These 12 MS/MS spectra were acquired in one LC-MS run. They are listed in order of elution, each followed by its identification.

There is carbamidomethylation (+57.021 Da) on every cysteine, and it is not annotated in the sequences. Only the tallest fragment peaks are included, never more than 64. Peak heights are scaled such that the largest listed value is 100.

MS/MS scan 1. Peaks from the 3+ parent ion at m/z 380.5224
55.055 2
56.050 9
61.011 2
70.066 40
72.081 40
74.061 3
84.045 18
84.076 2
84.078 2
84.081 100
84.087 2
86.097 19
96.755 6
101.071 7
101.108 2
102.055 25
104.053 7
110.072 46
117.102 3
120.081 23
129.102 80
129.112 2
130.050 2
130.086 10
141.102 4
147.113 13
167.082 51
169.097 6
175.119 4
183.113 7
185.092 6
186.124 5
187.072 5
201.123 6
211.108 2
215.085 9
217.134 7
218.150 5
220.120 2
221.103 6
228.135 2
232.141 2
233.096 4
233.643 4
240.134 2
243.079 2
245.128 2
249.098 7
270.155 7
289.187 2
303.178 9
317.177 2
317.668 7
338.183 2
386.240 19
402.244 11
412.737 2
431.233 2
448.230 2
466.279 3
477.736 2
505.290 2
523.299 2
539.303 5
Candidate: EMEVQHPAAK
Est. probability: 0.99
Elemental formula: C48H78N14O16S
Error: +1.1 ppm
Order taken from the database: E1-Q5
Peak identities: 70.07 imm. P | 72.08 imm. V | 74.06 y1²⁺ | 84.05 imm. E-H2O | 84.08 imm. K-NH3 | 101.07 imm. Q | 101.11 imm. K | 102.06 a1 | 104.05 imm. M | 110.07 imm. H | 129.10 y1-H2O | 130.09 y1-NH3 | 147.11 y1 | 201.12 y2-NH3 | 218.15 y2 | 233.10 a2 | 240.13 int PAA | 243.08 b2-H2O | 289.19 y3 | 317.67 y6-NH3²⁺ | 386.24 y4 | 431.23 y8-H2O²⁺ | 523.30 y5

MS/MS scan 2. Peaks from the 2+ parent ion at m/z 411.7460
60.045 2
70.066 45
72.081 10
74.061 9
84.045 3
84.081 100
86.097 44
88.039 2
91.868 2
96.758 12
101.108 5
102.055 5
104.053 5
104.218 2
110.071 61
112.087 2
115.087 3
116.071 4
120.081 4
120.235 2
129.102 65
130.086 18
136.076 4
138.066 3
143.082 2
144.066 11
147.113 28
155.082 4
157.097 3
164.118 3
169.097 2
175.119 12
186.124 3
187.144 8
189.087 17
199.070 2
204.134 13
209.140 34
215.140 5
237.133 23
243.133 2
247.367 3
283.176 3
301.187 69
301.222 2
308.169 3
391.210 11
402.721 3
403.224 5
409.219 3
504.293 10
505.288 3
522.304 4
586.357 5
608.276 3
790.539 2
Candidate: HVATIPGK
Est. probability: 0.99
Elemental formula: C37H63N11O10
Error: +1.8 ppm
Order taken from the database: H1-V2
Peak identities: 70.07 imm. P | 72.08 imm. V | 74.06 imm. T | 84.08 imm. K-NH3 | 86.10 imm. L/I | 101.11 imm. K | 110.07 imm. H | 129.10 y1-H2O | 130.09 y1-NH3 | 147.11 y1 | 155.08 int PG | 186.12 y2-H2O | 187.14 int TI-CO | 204.13 y2 | 209.14 a2 | 215.14 int TI | 237.13 b2 | 283.18 y3-H2O | 301.19 y3 | 308.17 b3 | 391.21 b4-H2O | 409.22 b4 | 504.29 b5-H2O | 522.30 b5 | 586.36 y6

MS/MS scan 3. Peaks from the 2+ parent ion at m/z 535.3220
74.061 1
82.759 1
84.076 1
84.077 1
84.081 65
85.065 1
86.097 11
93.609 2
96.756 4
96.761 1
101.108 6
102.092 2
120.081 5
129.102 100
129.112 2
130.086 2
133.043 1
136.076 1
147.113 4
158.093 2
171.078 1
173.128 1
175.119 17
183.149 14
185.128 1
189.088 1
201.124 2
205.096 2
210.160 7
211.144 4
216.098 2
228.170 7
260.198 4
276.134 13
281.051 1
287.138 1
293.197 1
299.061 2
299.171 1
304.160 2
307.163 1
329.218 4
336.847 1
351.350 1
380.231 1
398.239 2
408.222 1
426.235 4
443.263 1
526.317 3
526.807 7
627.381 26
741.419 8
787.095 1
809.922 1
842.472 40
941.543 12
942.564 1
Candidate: KVTNPLIER
Est. probability: 0.99
Elemental formula: C47H84N14O14
Error: +0.3 ppm
Order taken from the database: P5-I7
Peak identities: 74.06 imm. T | 84.08 imm. K-NH3 | 86.10 imm. L/I | 101.11 a1 | 129.11 imm. R | 158.09 y1-NH3 | 175.12 y1 | 210.16 b2-H2O | 211.14 b2-NH3 | 228.17 b2 | 287.14 y2-NH3 | 304.16 y2 | 329.22 b3 | 426.24 b4-NH3 | 443.26 b4 | 526.32 p-H2O²⁺ | 526.81 p-NH3²⁺ | 627.38 y5 | 741.42 y6 | 842.47 y7 | 941.54 y8

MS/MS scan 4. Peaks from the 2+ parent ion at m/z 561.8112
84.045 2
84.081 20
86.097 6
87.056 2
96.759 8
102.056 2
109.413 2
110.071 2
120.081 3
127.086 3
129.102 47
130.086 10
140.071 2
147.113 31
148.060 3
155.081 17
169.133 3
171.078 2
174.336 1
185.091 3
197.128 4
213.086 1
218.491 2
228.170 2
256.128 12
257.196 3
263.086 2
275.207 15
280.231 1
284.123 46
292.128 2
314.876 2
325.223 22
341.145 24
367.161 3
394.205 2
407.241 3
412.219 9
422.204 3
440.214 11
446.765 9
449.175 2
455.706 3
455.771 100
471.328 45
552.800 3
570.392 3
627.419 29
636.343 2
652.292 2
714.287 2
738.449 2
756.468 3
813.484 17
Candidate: (-17.03)-QTPGEGVPVKK
Est. probability: 0.99
Elemental formula: C50H83N13O16
Error: -0.2 ppm
Order taken from the database: Q1-T2, P8-V9
Peak identities: 84.05 a1 | 84.08 imm. K-NH3 | 102.06 imm. E | 127.09 int PG-CO | 129.10 y1-H2O | 130.09 y1-NH3 | 147.11 y1 | 155.08 int PG | 169.13 int VP-CO | 185.09 a2 | 197.13 int VP | 213.09 b2 | 228.17 int VK | 256.13 int TPG | 257.20 y2-H2O | 275.21 y2 | 284.12 int PGE | 292.13 b3-H2O | 325.22 int PVK | 341.15 int PGEG | 367.16 b4 | 407.24 y8²⁺ | 440.21 int PGEGV | 446.77 y9-H2O²⁺ | 455.77 y9²⁺ | 471.33 y4 | 552.80 p-H2O²⁺ | 570.39 y5 | 627.42 y6 | 652.29 b7 | 738.45 y7-H2O | 756.47 y7 | 813.48 y8

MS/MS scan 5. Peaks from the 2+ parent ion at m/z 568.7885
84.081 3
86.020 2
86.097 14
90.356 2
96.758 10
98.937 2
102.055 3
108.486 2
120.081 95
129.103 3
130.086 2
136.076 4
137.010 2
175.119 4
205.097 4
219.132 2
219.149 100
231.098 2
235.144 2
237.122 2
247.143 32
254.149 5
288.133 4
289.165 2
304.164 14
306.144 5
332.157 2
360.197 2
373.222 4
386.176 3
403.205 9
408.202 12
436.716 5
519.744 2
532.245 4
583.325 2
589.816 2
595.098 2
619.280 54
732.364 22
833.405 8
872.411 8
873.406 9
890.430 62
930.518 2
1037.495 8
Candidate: VFGTLSENNR
Est. probability: 0.99
Elemental formula: C48H77N15O17
Error: +0.2 ppm
Order taken from the database: none
Peak identities: 86.10 imm. L/I | 102.06 imm. E | 120.08 imm. F | 175.12 y1 | 205.10 int FG | 219.15 a2 | 247.14 b2 | 288.13 int FGT-H2O | 289.17 y2 | 304.16 b3 | 306.14 int FGT | 386.18 y3-NH3 | 403.21 y3 | 408.20 y7-H2O²⁺ | 436.72 y8-H2O²⁺ | 532.25 y4 | 619.28 y5 | 732.36 y6 | 833.41 y7 | 872.41 y8-H2O | 873.41 y8-NH3 | 890.43 y8 | 1037.50 y9

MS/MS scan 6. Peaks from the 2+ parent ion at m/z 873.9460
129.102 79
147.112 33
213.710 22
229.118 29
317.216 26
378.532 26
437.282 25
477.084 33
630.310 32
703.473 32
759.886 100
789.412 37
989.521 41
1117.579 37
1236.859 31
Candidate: LDASDKQSIENSAAAVK
Est. probability: 0.90
Elemental formula: C72H123N21O29
Error: -1.2 ppm
Order taken from the database: L1-D2, A3-K6, S8-I9, E10-A14, A15-V16
Peak identities: 129.10 y1-H2O | 147.11 y1 | 229.12 b2 | 317.22 y3 | 630.31 b6 | 759.89 y15²⁺ | 789.41 y8 | 989.52 y10 | 1117.58 y11

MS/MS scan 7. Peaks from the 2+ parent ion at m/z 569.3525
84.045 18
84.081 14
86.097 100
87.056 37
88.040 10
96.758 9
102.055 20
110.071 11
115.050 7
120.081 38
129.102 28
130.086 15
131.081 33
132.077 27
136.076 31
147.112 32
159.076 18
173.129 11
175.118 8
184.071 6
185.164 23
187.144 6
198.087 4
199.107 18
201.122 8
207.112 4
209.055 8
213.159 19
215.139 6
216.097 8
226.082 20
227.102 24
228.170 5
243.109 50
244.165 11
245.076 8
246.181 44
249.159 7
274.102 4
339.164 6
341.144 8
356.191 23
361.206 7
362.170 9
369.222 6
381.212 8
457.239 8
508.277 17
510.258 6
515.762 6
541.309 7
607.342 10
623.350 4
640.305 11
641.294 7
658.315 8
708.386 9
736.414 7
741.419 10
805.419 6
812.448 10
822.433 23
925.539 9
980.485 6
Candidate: IVIASITAPPR
Est. probability: 0.99
Elemental formula: C52H92N14O14
Error: -1.1 ppm
Order taken from the database: I1-V2, S5-I6, T7-A8
Peak identities: 86.10 imm. L/I | 175.12 y1 | 185.16 a2 | 213.16 b2 | 369.22 y3 | 541.31 y5 | 741.42 y7 | 812.45 y8 | 925.54 y9
Likely co-fragmented peptide: SADELLEFSK, 2+, precursor 569.79. Ions: 147.11 y1 | 159.08 b2 | 274.10 b3 | 381.21 y3 | 736.41 y6 | 980.49 y8

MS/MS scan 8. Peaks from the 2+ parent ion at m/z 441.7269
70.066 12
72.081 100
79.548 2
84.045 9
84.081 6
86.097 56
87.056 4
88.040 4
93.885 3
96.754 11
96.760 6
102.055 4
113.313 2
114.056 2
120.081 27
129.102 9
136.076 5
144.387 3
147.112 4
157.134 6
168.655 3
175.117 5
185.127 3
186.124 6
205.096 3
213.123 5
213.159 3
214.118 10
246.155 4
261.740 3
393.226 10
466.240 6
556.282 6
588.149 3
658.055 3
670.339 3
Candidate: (+42.01)-AVNYFAR
Est. probability: 0.99
Elemental formula: C41H59N11O11
Error: -0.3 ppm
Order taken from the database: none
Peak identities: 72.08 imm. V | 87.06 imm. N | 114.06 b1 | 120.08 imm. F | 136.08 imm. Y | 175.12 y1 | 185.13 a2 | 186.12 int VN-CO | 213.12 b2 | 214.12 int VN | 246.16 y2 | 393.23 y3 | 556.28 y4 | 670.34 y5

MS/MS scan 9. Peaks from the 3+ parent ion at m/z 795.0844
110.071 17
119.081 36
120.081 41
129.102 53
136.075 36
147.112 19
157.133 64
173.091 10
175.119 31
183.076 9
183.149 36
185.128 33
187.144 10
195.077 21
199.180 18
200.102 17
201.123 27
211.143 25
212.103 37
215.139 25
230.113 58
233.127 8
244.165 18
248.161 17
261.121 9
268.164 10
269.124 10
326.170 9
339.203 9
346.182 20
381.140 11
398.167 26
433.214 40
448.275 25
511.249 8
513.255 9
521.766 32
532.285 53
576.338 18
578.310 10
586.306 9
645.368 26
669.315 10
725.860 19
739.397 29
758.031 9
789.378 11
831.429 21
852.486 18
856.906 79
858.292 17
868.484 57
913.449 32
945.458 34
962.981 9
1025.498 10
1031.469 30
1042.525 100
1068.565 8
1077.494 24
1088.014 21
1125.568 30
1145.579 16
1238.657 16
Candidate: ALTADGDKPYIIGSELYQSLTK
Est. probability: 0.90
Elemental formula: C107H171N25O36
Error: -0.2 ppm
Order taken from the database: A1-L2, T3-I11, S14-E15, S19-L20
Peak identities: 129.10 y1-H2O | 136.08 imm. Y | 147.11 y1 | 157.13 a2 | 185.13 b2 | 248.16 y2 | 268.16 b3-H2O | 339.20 b4-H2O | 448.28 y4 | 511.25 b6-H2O | 576.34 y5 | 739.40 y6 | 852.49 y7 | 1068.57 y9 | 1125.57 y10 | 1145.58 b11 | 1238.66 y11

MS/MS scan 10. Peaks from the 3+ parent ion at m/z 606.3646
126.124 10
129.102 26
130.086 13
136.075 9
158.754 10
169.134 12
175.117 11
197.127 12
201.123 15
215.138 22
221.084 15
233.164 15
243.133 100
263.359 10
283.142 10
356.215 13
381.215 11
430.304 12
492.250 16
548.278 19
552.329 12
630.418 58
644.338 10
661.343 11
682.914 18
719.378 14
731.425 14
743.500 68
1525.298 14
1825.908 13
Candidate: LELPPPAENILSIGLLK
Est. probability: 0.90
Elemental formula: C85H145N19O24
Error: +0.5 ppm
Order taken from the database: L1-E2, P5-I10, S12-I13, G14-K17
Peak identities: 129.10 y1-H2O | 130.09 y1-NH3 | 201.12 int LS | 215.14 a2 | 243.13 b2 | 356.22 b3 | 430.30 y4 | 630.42 y6 | 682.91 y13²⁺ | 731.43 y14²⁺ | 743.50 y7

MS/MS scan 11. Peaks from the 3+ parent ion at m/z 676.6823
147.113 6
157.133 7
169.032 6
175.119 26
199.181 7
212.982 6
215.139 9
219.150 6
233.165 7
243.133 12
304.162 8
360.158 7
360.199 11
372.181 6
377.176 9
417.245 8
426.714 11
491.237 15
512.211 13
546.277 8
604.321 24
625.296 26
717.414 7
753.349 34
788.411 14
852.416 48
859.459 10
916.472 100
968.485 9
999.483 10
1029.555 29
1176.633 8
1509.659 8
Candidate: SHESAIQVFLGALEEIER
Est. probability: 0.99
Elemental formula: C89H142N24O30
Error: -3.6 ppm
Order taken from the database: S1-A5, L13-E15
Peak identities: 175.12 y1 | 215.14 int LE-CO | 243.13 int LE | 304.16 y2 | 377.18 b7²⁺ | 417.25 y3 | 426.71 b8²⁺ | 491.24 b9-H2O²⁺ | 512.21 b5 | 625.30 b6 | 753.35 b7 | 788.41 y6 | 852.42 b8 | 859.46 y7 | 916.47 y8 | 999.48 b9 | 1029.56 y9 | 1176.63 y10

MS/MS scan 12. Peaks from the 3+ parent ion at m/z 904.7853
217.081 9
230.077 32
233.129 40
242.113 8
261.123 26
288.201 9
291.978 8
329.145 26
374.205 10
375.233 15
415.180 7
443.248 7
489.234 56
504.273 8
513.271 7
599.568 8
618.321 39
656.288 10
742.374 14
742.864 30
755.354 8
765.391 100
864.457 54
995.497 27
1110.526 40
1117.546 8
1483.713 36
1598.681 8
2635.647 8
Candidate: GTTPTSEIISELPYLDMVFNESLR
Est. probability: 0.90
Elemental formula: C120H190N28O41S
Error: -0.9 ppm
Order taken from the database: G1-L12, P13-L15, L23-R24
Peak identities: 217.08 int SE | 233.13 int PY-CO | 242.11 b3-H2O | 261.12 int PY | 288.20 y2 | 374.21 int LPY | 375.23 y3 | 415.18 int PTSE | 443.25 int SEII | 489.23 int PYLD | 504.27 y4 | 618.32 y5 | 656.29 b7-H2O | 742.37 y12²⁺ | 765.39 y6 | 864.46 y7 | 995.50 y8 | 1110.53 y9 | 1483.71 y12

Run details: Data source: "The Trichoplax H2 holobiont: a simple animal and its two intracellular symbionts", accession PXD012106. The sample under study is from Trichoplax sp. H2. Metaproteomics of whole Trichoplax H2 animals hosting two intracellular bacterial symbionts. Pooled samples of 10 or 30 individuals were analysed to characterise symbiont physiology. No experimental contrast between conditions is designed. Conditions of this sample: material: whole animals. Cleaved with trypsin. The mass spectrometer used was Q Exactive, with HCD as the fragmentation method.